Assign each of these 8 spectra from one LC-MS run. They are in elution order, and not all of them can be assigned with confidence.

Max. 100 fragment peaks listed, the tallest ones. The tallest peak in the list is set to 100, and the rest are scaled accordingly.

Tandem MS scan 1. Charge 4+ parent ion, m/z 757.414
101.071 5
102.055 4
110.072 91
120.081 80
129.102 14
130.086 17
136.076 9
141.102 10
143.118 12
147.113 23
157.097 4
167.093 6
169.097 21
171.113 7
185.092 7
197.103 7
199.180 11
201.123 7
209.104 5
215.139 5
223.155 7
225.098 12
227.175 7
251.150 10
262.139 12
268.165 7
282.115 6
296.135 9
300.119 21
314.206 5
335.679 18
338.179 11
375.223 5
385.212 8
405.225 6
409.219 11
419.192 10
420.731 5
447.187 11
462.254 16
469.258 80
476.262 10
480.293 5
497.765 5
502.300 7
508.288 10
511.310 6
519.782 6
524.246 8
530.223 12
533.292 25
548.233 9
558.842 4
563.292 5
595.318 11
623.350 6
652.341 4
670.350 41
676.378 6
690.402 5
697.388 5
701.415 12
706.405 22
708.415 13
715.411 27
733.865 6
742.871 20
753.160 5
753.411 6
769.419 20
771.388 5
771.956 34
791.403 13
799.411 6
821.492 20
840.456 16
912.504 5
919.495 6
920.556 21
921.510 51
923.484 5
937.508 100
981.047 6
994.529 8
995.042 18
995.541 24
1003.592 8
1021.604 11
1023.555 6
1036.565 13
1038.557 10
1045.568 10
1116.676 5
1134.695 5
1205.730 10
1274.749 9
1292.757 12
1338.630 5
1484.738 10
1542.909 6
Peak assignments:
* 147.113 = y1 +K
* 262.139 = y2 +D
* 375.223 = y3 +L
* 462.254 = y4 +S
* 533.292 = y5 +A
* 670.350 = y6 +H
* 335.679 = y6^2
* 769.419 = y7 +V
* 385.212 = y7^2
* 840.456 = y8 +A
* 420.731 = y8^2
* 937.508 = y9 +P
* 469.258 = y9^2
* 1038.557 = y10 +T
* 519.782 = y10^2
* 1484.738 = y14
* 742.871 = y14^2
* 799.411 = y15^2 +L
* 227.175 = b2 +LL
* 314.206 = b3 +S
* 508.288 = b4 +H[Carbamidomethyl]
* 595.318 = b5 +S
* 821.492 = b7 +LL
* 920.556 = b8 +V
* 1021.604 = b9 +T
* 511.310 = b9^2
* 1134.695 = b10 +L
* 1205.730 = b11 +A
* 1292.757 = b12 +S
* 715.411 = b13^2 +H
* 1542.909 = b14 +L
* 771.956 = b14^2
* 921.510 = b17^2 +PSD
* 995.042 = b18^2 +F
* 1045.568 = b19^2 +T
* 753.411 = b21^3 +PA
* 129.102 = y1-H2O
* 130.086 = y1-NH3
* 652.341 = y6-H2O
* 919.495 = y9-H2O
* 733.865 = y14-H2O^2
* 1003.592 = b9-H2O
* 502.300 = b9-H2O^2
* 1116.676 = b10-H2O
* 558.842 = b10-H2O^2
* 1274.749 = b12-H2O
* 706.405 = b13-H2O^2
* 912.504 = b17-H2O^2
* 1036.565 = b19-H2O^2
* 199.180 = a2
* 480.293 = a4
* 753.160 = prec-NH3^4
* 141.102 = int PA-CO
* 143.118 = int AV-CO
* 157.097 = int PS-CO
* 169.097 = int PA
* 171.113 = int AV
* 185.092 = int PS
* 197.103 = int SH-CO
* 201.123 = int LS
* 209.104 = int HA
* 215.139 = int TL
* 223.155 = int HL-CO
* 225.098 = int SH
* 251.150 = int HL
* 268.165 = int PAV
* 296.135 = int ASH
* 300.119 = int PSD
* 338.179 = int SHL
* 405.225 = int PAVH
* 409.219 = int LASH
* 447.187 = int PSDF
* 476.262 = int PAVHA
* 548.233 = int PSDFT
* 563.292 = int PAVHAS
* 110.072 = H immonium
* 120.081 = F immonium
* 995.541 = b18^2 iso1
Best candidate: LLSH[Carbamidomethyl]SLLVTLASHLPSDFTPAVHASLDK (confidence 0.70); else [Carbamidomethyl]-LLSHSLLVTLASHLPSDFTPAVHASLDK (confidence 0.20)
Organism: Bos taurus
Neutral mass: 3025.627 Da

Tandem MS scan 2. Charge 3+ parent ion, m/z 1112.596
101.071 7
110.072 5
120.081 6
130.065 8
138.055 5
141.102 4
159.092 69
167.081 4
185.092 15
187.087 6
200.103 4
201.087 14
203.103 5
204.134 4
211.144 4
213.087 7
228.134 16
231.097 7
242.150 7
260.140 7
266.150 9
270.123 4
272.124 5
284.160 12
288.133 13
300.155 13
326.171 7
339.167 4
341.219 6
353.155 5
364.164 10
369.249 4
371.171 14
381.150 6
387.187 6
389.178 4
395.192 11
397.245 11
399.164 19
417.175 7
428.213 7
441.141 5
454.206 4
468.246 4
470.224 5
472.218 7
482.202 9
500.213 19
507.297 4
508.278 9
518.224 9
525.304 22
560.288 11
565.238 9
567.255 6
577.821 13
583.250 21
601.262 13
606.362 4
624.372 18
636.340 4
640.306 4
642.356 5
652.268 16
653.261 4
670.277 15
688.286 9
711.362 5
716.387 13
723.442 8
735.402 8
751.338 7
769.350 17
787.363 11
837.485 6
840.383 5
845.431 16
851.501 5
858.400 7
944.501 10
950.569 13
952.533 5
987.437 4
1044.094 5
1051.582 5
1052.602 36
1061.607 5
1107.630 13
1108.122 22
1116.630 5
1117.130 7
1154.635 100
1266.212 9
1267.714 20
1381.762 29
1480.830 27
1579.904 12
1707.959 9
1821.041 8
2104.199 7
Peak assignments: none made
Best candidate: none found
Neutral mass: 3334.766 Da

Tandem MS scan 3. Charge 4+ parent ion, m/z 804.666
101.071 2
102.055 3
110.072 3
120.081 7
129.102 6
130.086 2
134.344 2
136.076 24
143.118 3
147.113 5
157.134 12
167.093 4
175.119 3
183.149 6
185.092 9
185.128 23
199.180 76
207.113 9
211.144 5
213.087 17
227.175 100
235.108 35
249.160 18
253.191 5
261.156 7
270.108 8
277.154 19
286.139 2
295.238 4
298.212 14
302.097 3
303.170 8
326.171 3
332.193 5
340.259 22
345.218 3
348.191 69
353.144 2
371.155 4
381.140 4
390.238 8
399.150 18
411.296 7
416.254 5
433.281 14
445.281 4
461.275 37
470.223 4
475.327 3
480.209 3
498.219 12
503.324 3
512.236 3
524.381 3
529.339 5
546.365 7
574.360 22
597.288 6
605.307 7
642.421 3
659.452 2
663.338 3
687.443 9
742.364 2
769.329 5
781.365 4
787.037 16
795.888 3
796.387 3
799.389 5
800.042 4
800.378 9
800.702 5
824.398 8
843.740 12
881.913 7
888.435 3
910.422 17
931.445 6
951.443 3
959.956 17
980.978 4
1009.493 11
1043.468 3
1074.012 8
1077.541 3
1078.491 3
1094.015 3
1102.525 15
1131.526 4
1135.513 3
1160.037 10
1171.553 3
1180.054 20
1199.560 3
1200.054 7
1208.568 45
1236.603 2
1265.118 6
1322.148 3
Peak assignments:
* 147.113 = y1 +K
* 261.156 = y2 +N
* 332.193 = y3 +A
* 445.281 = y4 +L
* 605.307 = y5 +C[Carbamidomethyl]
* 799.389 = y6 +H[Carbamidomethyl]
* 824.398 = y13^2
* 881.913 = y14^2 +D
* 910.422 = y15^2 +G
* 959.956 = y16^2 +V
* 1009.493 = y17^2 +V
* 1074.012 = y18^2 +E
* 1102.525 = y19^2 +G
* 1160.037 = y20^2 +D
* 1208.568 = y21^2 +P
* 843.740 = y22^3 +L
* 227.175 = b2 +LL
* 340.259 = b3 +I
* 503.324 = b4 +Y
* 574.360 = b5 +A
* 687.443 = b6 +I
* 129.102 = y1-H2O
* 130.086 = y1-NH3
* 951.443 = y16-NH3^2
* 1094.015 = y19-NH3^2
* 1199.560 = y21-H2O^2
* 1200.054 = y21-NH3^2
* 199.180 = a2
* 475.327 = a4
* 546.365 = a5
* 659.452 = a6
* 157.134 = int AI-CO
* 183.149 = int LP-CO
* 185.092 = int PD-CO
* 185.128 = int AI
* 207.113 = int YA-CO
* 211.144 = int LP
* 213.087 = int PD
* 235.108 = int YA
* 249.160 = int IY-CO
* 270.108 = int PDG
* 277.154 = int IY
* 286.139 = int GEV
* 298.212 = int AIL
* 302.097 = int DGE
* 326.171 = int LPD
* 348.191 = int IYA
* 390.238 = int LIY
* 399.150 = int PDGE
* 461.275 = int LIYA
* 498.219 = int PDGEV
* 597.288 = int PDGEVV
* 102.055 = E immonium
* 110.072 = H immonium
* 136.076 = Y immonium
Best candidate: LLIYAILPDGEVVGDSARYEIEH[Carbamidomethyl]C[Carbamidomethyl]LANK (confidence 0.60); else LLIYAILPDGEVVGDSARYEIE[Carbamidomethyl]HC[Carbamidomethyl]LANK (confidence 0.05); else LLIYAILPDGEVVGDSARYE[Carbamidomethyl]IEHC[Carbamidomethyl]LANK (confidence 0.05)
Neutral mass: 3214.635 Da

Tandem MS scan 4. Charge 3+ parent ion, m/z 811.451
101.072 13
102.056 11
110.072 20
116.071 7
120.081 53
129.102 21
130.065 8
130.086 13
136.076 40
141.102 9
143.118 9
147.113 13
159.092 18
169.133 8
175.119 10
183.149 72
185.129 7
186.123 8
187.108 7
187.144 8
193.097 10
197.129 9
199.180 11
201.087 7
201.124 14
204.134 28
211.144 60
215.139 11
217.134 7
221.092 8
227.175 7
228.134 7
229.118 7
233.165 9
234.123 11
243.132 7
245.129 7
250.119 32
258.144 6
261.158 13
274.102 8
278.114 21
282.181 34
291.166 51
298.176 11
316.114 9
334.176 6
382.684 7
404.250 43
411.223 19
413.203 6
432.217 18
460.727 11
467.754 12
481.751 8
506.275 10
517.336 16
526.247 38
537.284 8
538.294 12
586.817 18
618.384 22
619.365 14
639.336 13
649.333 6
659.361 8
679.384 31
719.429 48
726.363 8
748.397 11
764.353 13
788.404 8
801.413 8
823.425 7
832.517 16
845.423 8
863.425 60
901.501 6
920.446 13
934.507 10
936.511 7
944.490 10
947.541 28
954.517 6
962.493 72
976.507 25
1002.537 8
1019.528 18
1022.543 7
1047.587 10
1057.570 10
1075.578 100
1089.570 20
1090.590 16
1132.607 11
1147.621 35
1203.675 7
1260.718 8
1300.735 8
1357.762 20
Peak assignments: none made
Best candidate: unknown
Neutral mass: 2431.331 Da

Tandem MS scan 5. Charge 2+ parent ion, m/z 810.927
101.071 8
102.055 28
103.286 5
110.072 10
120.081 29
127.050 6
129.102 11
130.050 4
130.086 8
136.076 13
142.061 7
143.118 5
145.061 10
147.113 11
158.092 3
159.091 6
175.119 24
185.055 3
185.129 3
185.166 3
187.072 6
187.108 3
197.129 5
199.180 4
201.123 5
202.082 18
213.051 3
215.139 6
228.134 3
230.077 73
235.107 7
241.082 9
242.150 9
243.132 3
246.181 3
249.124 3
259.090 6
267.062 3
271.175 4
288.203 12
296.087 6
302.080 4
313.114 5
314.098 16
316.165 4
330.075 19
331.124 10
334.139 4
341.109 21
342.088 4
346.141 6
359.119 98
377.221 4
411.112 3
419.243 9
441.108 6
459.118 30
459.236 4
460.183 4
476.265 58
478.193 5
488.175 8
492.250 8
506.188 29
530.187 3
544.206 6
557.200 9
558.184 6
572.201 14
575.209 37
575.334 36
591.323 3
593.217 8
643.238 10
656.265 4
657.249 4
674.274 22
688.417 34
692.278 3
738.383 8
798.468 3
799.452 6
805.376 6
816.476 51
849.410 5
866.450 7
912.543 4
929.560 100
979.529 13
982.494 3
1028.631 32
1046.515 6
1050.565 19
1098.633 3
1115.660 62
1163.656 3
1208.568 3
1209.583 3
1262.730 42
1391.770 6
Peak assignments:
* 175.119 = y1 +R
* 288.203 = y2 +L
* 419.243 = y3 +M
* 476.265 = y4 +G
* 575.334 = y5 +V
* 688.417 = y6 +L
* 816.476 = y7 +Q
* 929.560 = y8 +L
* 1028.631 = y9 +V
* 1115.660 = y10 +S
* 1262.730 = y11 +F
* 1391.770 = y12 +E
* 230.077 = b2 +[Carbamidomethyl]-DG
* 359.119 = b3 +E
* 506.188 = b4 +F
* 593.217 = b5 +S
* 805.376 = b7 +VL
* 1046.515 = b9 +QL
* 158.092 = y1-NH3
* 271.175 = y2-NH3
* 459.236 = y4-NH3
* 799.452 = y7-NH3
* 1098.633 = y10-NH3
* 341.109 = b3-H2O
* 488.175 = b4-H2O
* 575.209 = b5-H2O
* 674.274 = b6-H2O
* 145.061 = a1
* 202.082 = a2
* 331.124 = a3
* 478.193 = a4
* 187.072 = int GE
* 187.108 = int SV
* 235.107 = int FS
* 242.150 = int LQ
* 334.139 = int GEF
* 101.071 = Q immonium
* 102.055 = E immonium
* 120.081 = F immonium
Best candidate: [Carbamidomethyl]-DGEFSVLQLVGMLR (confidence 0.60); else D[Carbamidomethyl]GEFSVLQLVGMLR (confidence 0.10)
Neutral mass: 1619.839 Da

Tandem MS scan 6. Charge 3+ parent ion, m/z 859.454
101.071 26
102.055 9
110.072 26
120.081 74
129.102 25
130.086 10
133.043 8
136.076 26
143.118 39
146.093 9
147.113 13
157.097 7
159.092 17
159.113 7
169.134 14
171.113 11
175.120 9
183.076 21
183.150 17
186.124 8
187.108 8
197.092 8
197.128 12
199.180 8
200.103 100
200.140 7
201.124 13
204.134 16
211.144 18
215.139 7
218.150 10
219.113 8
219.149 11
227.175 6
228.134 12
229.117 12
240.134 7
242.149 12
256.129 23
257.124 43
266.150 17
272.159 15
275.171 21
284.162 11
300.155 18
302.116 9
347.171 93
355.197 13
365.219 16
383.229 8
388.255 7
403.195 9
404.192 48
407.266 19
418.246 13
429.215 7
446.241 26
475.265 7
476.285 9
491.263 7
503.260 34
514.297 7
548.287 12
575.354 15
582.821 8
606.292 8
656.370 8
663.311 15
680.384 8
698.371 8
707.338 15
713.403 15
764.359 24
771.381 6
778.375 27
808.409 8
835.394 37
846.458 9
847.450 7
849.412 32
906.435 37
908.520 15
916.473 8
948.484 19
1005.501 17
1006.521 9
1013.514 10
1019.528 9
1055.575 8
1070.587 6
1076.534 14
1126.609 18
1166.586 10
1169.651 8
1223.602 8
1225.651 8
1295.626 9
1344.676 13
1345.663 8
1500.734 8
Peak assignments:
* 147.113 = y1 +K
* 218.150 = y2 +A
* 491.263 = y4 +C[Carbamidomethyl]I
* 606.292 = y5 +D
* 707.338 = y6 +T
* 778.375 = y7 +A
* 849.412 = y8 +A
* 948.484 = y9 +V
* 1166.586 = y11 +FA
* 1295.626 = y12 +E
* 257.124 = b2 +[Carbamidomethyl]-AQ
* 404.192 = b3 +F
* 503.260 = b4 +V
* 713.403 = b6 +PL
* 129.102 = y1-H2O
* 130.086 = y1-NH3
* 200.140 = y2-H2O
* 201.124 = y2-NH3
* 101.071 = a1
* 475.265 = a4
* 242.149 = int AVA
* 266.150 = int PVS-H2O
* 284.162 = int PVS
* 383.229 = int PVSV
* 407.266 = int VPLP
* 102.055 = E immonium
* 120.081 = F immonium
* 133.043 = C(cam) immonium
Best candidate: [Carbamidomethyl]-AQFVPLPVSVSVEFAVAATDC[Carbamidomethyl]IAK (confidence 0.40); else AQFVPLPVSVSVEFAVAATD[Carbamidomethyl]C[Carbamidomethyl]IAK (confidence 0.20); else AQFVPLPVSVSVEFAVAATDC[Carbamidomethyl]IAK[Carbamidomethyl] (confidence 0.05)
Neutral mass: 2575.340 Da

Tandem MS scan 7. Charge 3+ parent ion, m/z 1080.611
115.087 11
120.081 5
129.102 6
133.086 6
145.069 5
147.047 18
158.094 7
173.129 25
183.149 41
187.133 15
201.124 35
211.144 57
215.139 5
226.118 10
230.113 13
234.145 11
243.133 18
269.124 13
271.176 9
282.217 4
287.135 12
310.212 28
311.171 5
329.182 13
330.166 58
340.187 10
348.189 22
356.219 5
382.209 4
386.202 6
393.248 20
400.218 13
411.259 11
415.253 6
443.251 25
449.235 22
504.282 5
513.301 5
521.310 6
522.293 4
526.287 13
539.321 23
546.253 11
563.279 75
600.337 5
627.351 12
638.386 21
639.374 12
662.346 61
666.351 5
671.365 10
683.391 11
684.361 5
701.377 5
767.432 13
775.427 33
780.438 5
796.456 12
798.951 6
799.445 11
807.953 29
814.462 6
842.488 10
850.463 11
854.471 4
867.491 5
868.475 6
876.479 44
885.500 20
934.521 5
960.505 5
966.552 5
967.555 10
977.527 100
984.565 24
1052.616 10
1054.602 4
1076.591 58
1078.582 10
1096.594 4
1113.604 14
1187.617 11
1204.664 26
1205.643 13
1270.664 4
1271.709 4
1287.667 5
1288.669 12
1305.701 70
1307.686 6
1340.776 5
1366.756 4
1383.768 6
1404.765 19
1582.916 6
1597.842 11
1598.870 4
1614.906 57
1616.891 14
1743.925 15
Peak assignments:
* 234.145 = y2 +SK
* 348.189 = y3 +N
* 449.235 = y4 +T
* 563.279 = y5 +N
* 662.346 = y6 +V
* 775.427 = y7 +L
* 876.479 = y8 +T
* 977.527 = y9 +T
* 1076.591 = y10 +V
* 1204.664 = y11 +Q
* 1305.701 = y12 +T
* 1404.765 = y13 +V
* 1614.906 = y15 +PL
* 807.953 = y15^2
* 201.124 = b2 +SL
* 330.166 = b3 +E
* 443.251 = b4 +I
* 129.102 = y1-H2O
* 546.253 = y5-NH3
* 960.505 = y9-NH3
* 1187.617 = y11-NH3
* 1288.669 = y12-NH3
* 798.951 = y15-H2O^2
* 799.445 = y15-NH3^2
* 1054.602 = y19-H2O^2
* 796.456 = b7-NH3
* 867.491 = b8-NH3
* 966.552 = b9-NH3
* 173.129 = a2
* 415.253 = a4
* 183.149 = int PL-CO
* 211.144 = int PL
* 215.139 = int TL
* 230.113 = int TQ
* 243.133 = int LE
* 310.212 = int PLV
* 311.171 = int VTQ-H2O
* 329.182 = int VTQ
* 340.187 = int LEP
* 356.219 = int LEI
* 411.259 = int PLVT
* 539.321 = int PLVTQ
* 638.386 = int PLVTQV
* 967.555 = b9-NH3 iso1
Best candidate: SLEIRTLAVERLLEPLVTQVTTLVNTNSK via the M+2 peak (confidence 0.90)
PTMs: none
Calculated mass: 3236.8344 Da
Backbone bonds with an ion: 16 of 28
Neutral mass: 3238.811 Da (M+2 peak)
Order not fixed by the main ion series: S1-L2, R5-E14, P15-L16, S28-K29

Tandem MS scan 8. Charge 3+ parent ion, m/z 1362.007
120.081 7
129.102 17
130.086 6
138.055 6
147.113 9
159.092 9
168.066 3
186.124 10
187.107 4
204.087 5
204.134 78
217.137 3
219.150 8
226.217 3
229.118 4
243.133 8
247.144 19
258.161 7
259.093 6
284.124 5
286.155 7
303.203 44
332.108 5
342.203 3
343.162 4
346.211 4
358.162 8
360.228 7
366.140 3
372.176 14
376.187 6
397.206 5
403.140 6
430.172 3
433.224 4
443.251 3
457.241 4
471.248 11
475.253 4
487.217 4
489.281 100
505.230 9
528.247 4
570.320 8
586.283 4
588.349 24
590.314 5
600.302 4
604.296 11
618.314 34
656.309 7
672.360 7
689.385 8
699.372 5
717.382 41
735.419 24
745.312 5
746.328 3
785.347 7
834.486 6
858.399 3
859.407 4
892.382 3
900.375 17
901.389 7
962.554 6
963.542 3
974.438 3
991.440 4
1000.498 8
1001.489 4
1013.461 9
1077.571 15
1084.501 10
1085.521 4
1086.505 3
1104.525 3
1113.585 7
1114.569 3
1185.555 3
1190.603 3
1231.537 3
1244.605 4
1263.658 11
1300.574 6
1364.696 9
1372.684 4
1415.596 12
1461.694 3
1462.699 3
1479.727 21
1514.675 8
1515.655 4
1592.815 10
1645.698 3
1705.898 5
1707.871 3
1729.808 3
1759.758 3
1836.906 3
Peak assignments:
* 147.113 = y1 +K
* 204.134 = y2 +G
* 303.203 = y3 +V
* 489.281 = y4 +W
* 588.349 = y5 +V
* 735.419 = y6 +F
* 834.486 = y7 +V
* 962.554 = y8 +Q
* 1077.571 = y9 +D
* 1263.658 = y10 +W
* 1364.696 = y11 +T
* 1479.727 = y12 +D
* 1592.815 = y13 +L
* 1705.898 = y14 +L
* 247.144 = b2 +FV
* 360.228 = b3 +I
* 618.314 = b5 +EE
* 717.382 = b6 +V
* 1000.498 = b9 +PGE
* 1113.585 = b10 +L
* 1372.684 = b12 +MQ
* 129.102 = y1-H2O
* 130.086 = y1-NH3
* 186.124 = y2-H2O
* 187.107 = y2-NH3
* 1462.699 = y12-NH3
* 600.302 = b5-H2O
* 699.372 = b6-H2O
* 219.150 = a2
* 590.314 = a5
* 689.385 = a6
* 229.118 = int EV
* 243.133 = int IE
* 258.161 = int VW-CO
* 259.093 = int EE
* 284.124 = int PGE
* 286.155 = int VW
* 332.108 = int TDD
* 342.203 = int VIE
* 343.162 = int DQV
* 346.211 = int VFV
* 358.162 = int EEV
* 372.176 = int IEE
* 397.206 = int PGEL
* 430.172 = int WDQ
* 433.224 = int FVW
* 443.251 = int LLDT
* 471.248 = int VIEE
* 528.247 = int PGELM
* 656.309 = int PGELMQ
* 120.081 = F immonium
* 159.092 = W immonium
Best candidate: FVIEEVPGELMQEDLATDDVM[Oxidation]LLDTWDQVFVWVGK via the M+1 peak (confidence 0.85); else FVIEEVPGELM[Oxidation]QEDLATDDVMLLDTWDQVFVWVGK via the M+1 peak (confidence 0.05)
PTMs: oxidation on M21
Calculated mass: 4081.9581 Da
Backbone bonds with an ion: 21 of 34
Neutral mass: 4082.999 Da (M+1 peak)
Order not fixed by the main ion series: F1-V2, P7-E9, M11-Q12, E13-M21

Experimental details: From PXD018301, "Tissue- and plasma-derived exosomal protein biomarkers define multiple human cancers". Species in the dataset: Homo sapiens and Mus musculus. The study profiles the proteome of exosomes and exomeres from cancer cell lines, tissue explants, plasma and other bodily fluids to find pan-exosome markers and cancer-specific exosomal protein biomarkers. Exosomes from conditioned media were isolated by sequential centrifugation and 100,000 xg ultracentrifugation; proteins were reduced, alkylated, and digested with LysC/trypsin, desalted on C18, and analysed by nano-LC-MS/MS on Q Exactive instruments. Recorded for this sample: strain: 4T1 (breast cancer cell line); material: exosomes from cell culture supernatant; extract: sequential ultracentrifugation, tryptic digest. Protease for the digest: trypsin. Peptides were fragmented with HCD.